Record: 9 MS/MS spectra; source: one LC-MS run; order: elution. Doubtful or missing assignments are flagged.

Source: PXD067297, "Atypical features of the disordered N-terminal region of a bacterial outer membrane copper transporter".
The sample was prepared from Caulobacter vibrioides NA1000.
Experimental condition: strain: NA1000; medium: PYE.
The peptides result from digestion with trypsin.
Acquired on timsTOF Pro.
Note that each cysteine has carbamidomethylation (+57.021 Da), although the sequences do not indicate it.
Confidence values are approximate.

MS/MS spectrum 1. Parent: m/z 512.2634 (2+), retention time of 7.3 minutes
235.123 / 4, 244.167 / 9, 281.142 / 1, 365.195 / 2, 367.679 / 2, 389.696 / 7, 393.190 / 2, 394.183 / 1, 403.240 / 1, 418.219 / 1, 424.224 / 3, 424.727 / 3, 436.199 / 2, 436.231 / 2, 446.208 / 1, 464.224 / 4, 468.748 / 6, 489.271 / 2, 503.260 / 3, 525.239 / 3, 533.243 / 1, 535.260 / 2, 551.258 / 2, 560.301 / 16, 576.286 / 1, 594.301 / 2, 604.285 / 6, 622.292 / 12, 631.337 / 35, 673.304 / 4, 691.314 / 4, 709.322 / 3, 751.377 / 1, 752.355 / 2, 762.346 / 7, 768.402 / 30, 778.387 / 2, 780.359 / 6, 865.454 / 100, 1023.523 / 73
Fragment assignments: y2 +PK 244.167, y5 +SSA 489.271, y6 +A 560.301, y7 +A 631.337, y8 +H 768.402, y9 +P 865.454, y10++ +A 468.748, b4 393.190, b5 +A 464.224, b6 +A 535.260, b7 +S 622.292, b8 +S 709.322, b9 +A 780.359, y8-NH3 751.377, y9-H2O++ 424.224, b5-H2O 446.208, b7-H2O 604.285, b8-H2O 691.314, b9-H2O 762.346, a4 365.195, a5 436.231, a7 594.301, precursor-H2O++ 503.260, precursor 1023.523, int. PHAASS 551.258
Ranking:
1. SAPHAASSAPK: 0.99
Cleavages seen: 9 of 10; From protein: Stalk-specific protein X (stpX, A0A0H3C927); Taxon: Caulobacter vibrioides

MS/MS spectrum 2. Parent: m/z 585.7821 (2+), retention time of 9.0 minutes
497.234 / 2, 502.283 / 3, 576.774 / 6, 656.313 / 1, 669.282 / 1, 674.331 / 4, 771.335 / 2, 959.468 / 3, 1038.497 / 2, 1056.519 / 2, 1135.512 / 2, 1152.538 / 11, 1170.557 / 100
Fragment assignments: y4 502.283, y6 +GD 674.331, y9 +GLD 959.468, y10 +P 1056.519, b5 497.234, b7 +GD 669.282, y10-H2O 1038.497, precursor-H2O++ 576.774, precursor 1170.557
Ranking:
1. NPGLDGDGNRR: 0.45
2. NPGIDGDGNRR: 0.45

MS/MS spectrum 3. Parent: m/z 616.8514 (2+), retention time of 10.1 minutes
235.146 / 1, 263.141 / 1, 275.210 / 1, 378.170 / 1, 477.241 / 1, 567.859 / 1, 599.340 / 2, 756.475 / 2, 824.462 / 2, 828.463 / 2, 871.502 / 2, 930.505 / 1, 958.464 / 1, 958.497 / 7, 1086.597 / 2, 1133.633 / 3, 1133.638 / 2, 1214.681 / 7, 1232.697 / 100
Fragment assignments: y2 +KK 275.210, y6 756.475, y7 +D 871.502, y9 +YV 1133.633, b2 +VY 263.141, b4 +VD 477.241, b8 958.497, b9 +K 1086.597, a2 235.146, a8 930.505, precursor 1232.697
Ranking:
1. VYVDRPVEKK: 0.90
Cleavages seen: 6 of 9; From protein: Articulin (CCNA_00711, A0A0H3C5D9); Taxon: Caulobacter vibrioides

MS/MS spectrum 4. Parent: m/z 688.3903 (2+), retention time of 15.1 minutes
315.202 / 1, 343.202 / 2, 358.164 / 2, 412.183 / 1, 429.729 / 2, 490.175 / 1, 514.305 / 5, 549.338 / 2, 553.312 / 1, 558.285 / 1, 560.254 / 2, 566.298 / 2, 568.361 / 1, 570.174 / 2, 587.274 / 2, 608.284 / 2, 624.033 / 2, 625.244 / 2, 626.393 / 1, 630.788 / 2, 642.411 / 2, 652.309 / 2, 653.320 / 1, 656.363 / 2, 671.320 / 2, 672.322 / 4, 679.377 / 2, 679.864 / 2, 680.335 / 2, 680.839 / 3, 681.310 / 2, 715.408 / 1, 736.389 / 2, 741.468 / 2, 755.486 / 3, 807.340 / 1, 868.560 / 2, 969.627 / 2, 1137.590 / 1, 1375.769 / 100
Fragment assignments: y4 514.305, y5 +K 642.411, y6 +I 755.486, y7 +L 868.560, y8 +T 969.627, y10++ +GA 549.338, precursor-H2O++ 679.377, precursor-NH3++ 679.864, precursor 1375.769
Ranking:
1. YDGATLIKPNRK: 0.90
Cleavages seen: 6 of 11; From protein: Bifunctional protein HldE (hldE, Q9A2C5); Taxon: Caulobacter vibrioides

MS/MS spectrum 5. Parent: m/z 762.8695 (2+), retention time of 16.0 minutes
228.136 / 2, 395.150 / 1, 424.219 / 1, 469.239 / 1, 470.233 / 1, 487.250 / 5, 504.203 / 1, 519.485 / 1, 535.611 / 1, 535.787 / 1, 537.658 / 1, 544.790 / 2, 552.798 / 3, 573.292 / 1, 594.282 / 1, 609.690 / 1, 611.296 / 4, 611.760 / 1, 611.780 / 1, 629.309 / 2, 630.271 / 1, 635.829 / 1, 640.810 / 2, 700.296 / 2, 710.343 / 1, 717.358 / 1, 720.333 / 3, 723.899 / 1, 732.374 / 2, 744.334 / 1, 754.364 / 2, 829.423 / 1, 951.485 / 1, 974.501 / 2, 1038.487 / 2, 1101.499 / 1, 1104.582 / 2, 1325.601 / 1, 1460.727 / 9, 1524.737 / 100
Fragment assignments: y4 424.219, y10 1038.487, y13 +TGE 1325.601, b5 487.250, b5-H2O 469.239, b5-NH3 470.233, precursor-NH3++ 754.364, precursor 1524.737
Ranking:
1. KATGEPDAM[Oxidation]AIGYGK: 0.60

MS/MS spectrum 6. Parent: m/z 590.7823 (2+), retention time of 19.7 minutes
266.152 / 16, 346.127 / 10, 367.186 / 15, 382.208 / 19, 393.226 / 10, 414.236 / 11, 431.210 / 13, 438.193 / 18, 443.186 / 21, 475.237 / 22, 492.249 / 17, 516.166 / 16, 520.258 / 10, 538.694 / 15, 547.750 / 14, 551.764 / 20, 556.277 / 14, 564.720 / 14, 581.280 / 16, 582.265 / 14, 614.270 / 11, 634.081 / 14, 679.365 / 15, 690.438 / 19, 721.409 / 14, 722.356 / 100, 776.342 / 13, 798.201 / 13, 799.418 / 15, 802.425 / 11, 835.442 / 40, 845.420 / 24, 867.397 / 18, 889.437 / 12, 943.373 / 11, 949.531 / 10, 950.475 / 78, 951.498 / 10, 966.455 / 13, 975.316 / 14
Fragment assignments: y3 +FAR 393.226, y7 722.356, y8 +L 835.442, y9 +D 950.475, b3 +TED 346.127, precursor-NH3++ 582.265
Ranking:
1. TEDLGGSQFAR: 0.90
Cleavages seen: 4 of 10; From protein: TonB-dependent receptor (CCNA_01830, A0A0H3CAE7); Taxon: Caulobacter vibrioides

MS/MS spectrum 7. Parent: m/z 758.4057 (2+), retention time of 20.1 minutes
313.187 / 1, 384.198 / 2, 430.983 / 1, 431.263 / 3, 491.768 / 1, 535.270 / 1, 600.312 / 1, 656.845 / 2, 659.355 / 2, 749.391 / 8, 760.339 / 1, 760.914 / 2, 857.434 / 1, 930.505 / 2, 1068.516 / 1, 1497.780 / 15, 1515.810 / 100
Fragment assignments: y4 431.263, y8 930.505, b3 +QAI 313.187, b8 857.434, b12++ 656.845, b10-NH3 1068.516, precursor-H2O++ 749.391, precursor 1515.810
Ranking:
1. QAISSVRDVEQVGK: 0.90
Cleavages seen: 5 of 13; From protein: Large ribosomal subunit protein bL17 (rplQ, B8H4G0); Taxon: Caulobacter vibrioides

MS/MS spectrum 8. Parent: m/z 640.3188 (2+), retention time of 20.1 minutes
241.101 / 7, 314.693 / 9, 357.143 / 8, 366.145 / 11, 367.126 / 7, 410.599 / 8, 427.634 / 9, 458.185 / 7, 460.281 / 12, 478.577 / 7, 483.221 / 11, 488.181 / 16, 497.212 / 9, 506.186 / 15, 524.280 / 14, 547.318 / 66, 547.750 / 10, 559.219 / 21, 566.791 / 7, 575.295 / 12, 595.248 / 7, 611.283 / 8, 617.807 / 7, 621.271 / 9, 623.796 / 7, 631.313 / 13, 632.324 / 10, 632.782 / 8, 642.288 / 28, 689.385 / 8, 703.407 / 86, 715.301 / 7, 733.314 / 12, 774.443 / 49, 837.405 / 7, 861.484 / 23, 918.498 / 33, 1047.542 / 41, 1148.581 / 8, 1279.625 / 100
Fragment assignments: y4 460.281, y5 +S 547.318, y7 +GV 703.407, y8 +A 774.443, y9 +S 861.484, y10 +G 918.498, y11 +E 1047.542, y11++ 524.280, y12 +T 1148.581, b5 506.186, b8 +AGV 733.314, y6-H2O++ 314.693, b5-H2O 488.181, b6-H2O 559.219, b8-H2O 715.301, precursor-H2O++ 631.313, precursor 1279.625
Ranking:
1. MTEGSAGVSATLR: 0.99
Cleavages seen: 8 of 12; From protein: Conserved transmembrane protein (CCNA_02679, A0A0H3CCQ7); Taxon: Caulobacter vibrioides

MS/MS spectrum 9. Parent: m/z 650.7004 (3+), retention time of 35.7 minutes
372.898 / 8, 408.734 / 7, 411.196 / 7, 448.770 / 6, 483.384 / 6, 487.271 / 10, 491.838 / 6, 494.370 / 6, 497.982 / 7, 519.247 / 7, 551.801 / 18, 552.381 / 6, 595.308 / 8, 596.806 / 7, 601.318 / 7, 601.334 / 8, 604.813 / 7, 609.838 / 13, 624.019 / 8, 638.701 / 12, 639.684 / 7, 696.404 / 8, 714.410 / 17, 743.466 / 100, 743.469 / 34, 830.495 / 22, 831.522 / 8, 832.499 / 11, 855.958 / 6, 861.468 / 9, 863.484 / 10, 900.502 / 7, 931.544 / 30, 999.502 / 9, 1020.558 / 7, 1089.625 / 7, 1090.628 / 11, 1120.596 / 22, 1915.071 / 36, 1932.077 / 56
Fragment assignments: y7 743.466, y8 +S 830.495, y9 +T 931.544, y11 +GT 1089.625, b6 601.334, b7 +L 714.410, b8 +F 861.468, b11 +GTT 1120.596, y12-H2O++ 609.838, b7-H2O 696.404, b9-H2O 900.502, b11-H2O++ 551.801, b12-H2O++ 595.308
Ranking:
1. LKNTGSLFGTTSPTAITIK: 0.90
Cleavages seen: 6 of 18; From protein: Flagellar hook protein FlgE (flgE, P35806); Taxon: Caulobacter vibrioides